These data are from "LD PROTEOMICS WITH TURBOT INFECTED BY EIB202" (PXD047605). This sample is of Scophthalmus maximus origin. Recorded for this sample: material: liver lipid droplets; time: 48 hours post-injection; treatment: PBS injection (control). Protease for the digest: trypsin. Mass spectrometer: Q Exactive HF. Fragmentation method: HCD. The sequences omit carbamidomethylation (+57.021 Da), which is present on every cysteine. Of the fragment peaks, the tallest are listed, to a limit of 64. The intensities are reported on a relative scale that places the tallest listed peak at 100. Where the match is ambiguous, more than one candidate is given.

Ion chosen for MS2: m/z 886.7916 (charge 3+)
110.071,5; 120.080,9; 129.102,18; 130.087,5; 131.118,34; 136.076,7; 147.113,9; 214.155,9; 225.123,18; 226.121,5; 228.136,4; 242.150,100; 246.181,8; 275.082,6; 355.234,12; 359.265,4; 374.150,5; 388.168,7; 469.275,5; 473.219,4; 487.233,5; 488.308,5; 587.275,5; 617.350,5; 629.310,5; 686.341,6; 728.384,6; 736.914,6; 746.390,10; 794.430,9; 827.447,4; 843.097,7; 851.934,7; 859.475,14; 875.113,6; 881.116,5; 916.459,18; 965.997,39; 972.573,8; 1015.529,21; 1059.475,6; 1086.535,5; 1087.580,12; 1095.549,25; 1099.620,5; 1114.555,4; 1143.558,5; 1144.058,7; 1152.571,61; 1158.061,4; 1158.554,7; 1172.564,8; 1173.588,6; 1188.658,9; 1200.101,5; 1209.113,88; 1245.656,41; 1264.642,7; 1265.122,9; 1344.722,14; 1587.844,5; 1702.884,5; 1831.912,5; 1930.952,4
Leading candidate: LQINCVVEDDKVGTDILEEEIVK
Certainty: secure, 99%
Elemental formula: C114H192N28O42S
Error: +2.3 ppm
Matched intensity: 83%
Bond coverage: 20 of 22
Order not fixed by the main ion series: L1-Q2, G13-T14
Peaks accounted for: {"b2": 242.150, "y21²⁺": 1209.113, "y20²⁺": 1152.571, "y11": 1245.656, "y17²⁺": 965.997, "y19²⁺": 1095.549, "y18²⁺": 1015.529, "b2-NH3": 225.123, "y1-H2O": 129.102, "y16²⁺": 916.459, "y12": 1344.722, "y7": 859.475, "y9": 1087.580, "b3": 355.234, "y6": 746.390, "y14²⁺": 794.430, "y1": 147.113, "a2": 214.155, "y2": 246.181, "y8": 972.573, "y20-NH3²⁺": 1144.058, "y22-NH3²⁺": 1264.642, "INC internal": 388.168, "y15²⁺": 851.934, "b6": 728.384, "y13²⁺": 736.914, "NC internal": 275.082, "NCV internal": 374.150, "y1-NH3": 130.087, "y15": 1702.884, "y21-H2O²⁺": 1200.101, "y14": 1587.844, "INCV internal": 487.233, "b4": 469.275, "y19-H2O²⁺": 1086.535, "y5": 617.350, "b5": 629.310, "y16": 1831.912, "y20-H2O²⁺": 1143.558, "parent-NH3³⁺": 881.116, "y4": 488.308, "IN internal": 228.136, "y3": 359.265, "y17": 1930.952, "b7": 827.447, "NCVV internal": 473.219}